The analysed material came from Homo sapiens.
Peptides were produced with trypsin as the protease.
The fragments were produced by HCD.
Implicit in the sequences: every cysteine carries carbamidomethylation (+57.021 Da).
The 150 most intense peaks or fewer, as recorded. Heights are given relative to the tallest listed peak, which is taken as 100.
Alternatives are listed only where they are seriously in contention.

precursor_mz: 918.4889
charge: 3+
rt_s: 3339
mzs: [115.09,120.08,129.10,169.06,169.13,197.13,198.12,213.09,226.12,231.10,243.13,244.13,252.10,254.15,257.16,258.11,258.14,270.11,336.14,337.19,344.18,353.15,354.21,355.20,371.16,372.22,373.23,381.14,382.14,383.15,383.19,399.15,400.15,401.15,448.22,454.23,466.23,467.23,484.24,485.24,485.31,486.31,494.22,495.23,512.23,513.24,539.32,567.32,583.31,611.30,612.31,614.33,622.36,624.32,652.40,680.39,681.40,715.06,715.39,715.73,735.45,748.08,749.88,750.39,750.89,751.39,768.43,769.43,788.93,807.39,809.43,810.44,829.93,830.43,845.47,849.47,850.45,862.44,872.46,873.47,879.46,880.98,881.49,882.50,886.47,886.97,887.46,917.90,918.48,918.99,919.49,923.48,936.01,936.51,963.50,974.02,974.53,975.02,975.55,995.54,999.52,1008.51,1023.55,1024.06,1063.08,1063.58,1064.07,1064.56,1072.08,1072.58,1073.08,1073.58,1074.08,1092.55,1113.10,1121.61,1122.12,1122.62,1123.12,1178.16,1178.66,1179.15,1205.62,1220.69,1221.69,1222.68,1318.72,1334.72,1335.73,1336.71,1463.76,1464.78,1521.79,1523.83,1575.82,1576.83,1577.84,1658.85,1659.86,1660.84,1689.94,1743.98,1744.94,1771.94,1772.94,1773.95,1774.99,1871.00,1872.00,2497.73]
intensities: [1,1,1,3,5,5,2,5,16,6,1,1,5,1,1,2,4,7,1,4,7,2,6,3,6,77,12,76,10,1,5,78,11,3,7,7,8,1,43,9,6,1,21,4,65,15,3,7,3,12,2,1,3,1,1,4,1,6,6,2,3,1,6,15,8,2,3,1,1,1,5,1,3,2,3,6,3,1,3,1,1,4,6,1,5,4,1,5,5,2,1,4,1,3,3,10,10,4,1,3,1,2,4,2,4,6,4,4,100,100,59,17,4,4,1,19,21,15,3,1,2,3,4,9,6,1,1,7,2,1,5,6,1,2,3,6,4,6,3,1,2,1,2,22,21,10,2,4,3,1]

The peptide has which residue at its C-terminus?
K (lysine).

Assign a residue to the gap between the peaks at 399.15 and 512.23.
For a gap of 113.08, the match is leucine or isoleucine (L/I), with residue mass 113.08.

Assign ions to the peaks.
1072.58 y19(2+) 13C; 1072.08 y19(2+); 399.15 b4; 372.22 y3; 381.14 b4-H2O; 512.23 b5; 1073.08 y19(2+) 13C2; 484.24 a5; 494.22 b5-H2O; 1122.12 y20(2+) 13C; 1121.61 y20(2+); 1073.58 y19(2+) 13C3; 226.12 int(PQ); 513.24 b5 13C; 1122.62 y20(2+) 13C2; 611.30 b6; 373.23 y3 13C; 400.15 b4 13C; 974.02 y17(2+); 382.14 b4-H2O 13C; 974.53 y17(2+) 13C; 1220.69 y10; 485.24 a5 13C; 567.32 int(PVGEAL); 270.11 b3; 1334.72 y11; 344.18 int(TEI); 454.23 int(LENP); 485.31 y4; 1576.83 y13; 1063.58 y19-NH3(2+); 354.21 y3-H2O; 231.10 int(TE); 371.16 a4; 1221.69 y10 13C; 169.13 int(VP-CO); 383.19 int(PVGE); 197.13 int(VP); 1463.76 y12; 213.09 int(TE-H2O); 252.10 b3-H2O; 918.48 p(3+); 495.23 b5-H2O 13C; 1063.08 y19-H2O(2+); 975.02 y17(2+) 13C2; 258.14 y2-NH3; 1577.84 y13 13C; 1064.07 y19-NH3(2+) 13C; 880.98 y15(2+); 1023.55 y18(2+); 622.36 y5; 583.31 a6; 735.45 y6; 995.54 y8; 1123.12 y20(2+) 13C3; 1179.15 y21(2+) 13C2; 936.51 y16-H2O(2+); 845.47 y14(2+); 355.20 y3-NH3; 401.15 b4 13C2; 169.06 b2; 1024.06 y18(2+) 13C; 198.12 int(PQ-CO); 1335.73 y11 13C; 258.11 int(GEA); 1689.94 y14; 612.31 b6 13C; 1178.66 y21(2+) 13C; 788.93 y13(2+); 1113.10 y20-NH3(2+); 1178.16 y21(2+); 257.16 y2-H2O; 486.31 y4 13C; 129.10 y1-H2O; 383.15 b4-H2O 13C2; 1222.68 y10 13C2; 254.15 int(PVG); 243.13 int(EI)

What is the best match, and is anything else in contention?
[-17.0265]-QGTEIVPVGEALLENPKMELHIPQK, near certain

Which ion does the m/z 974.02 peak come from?
At m/z 974.02: y17(2+), corresponding to the last 17 residues (GEALLENPKMELHIPQK), charge 2+.

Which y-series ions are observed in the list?
y3, y4, y5, y6, y8, y10, y11, y12, y13, y14, y15, y17, y18, y19, y20 and y21.

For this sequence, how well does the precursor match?
The deviation from the calculated m/z of 918.4896 is -0.8 ppm.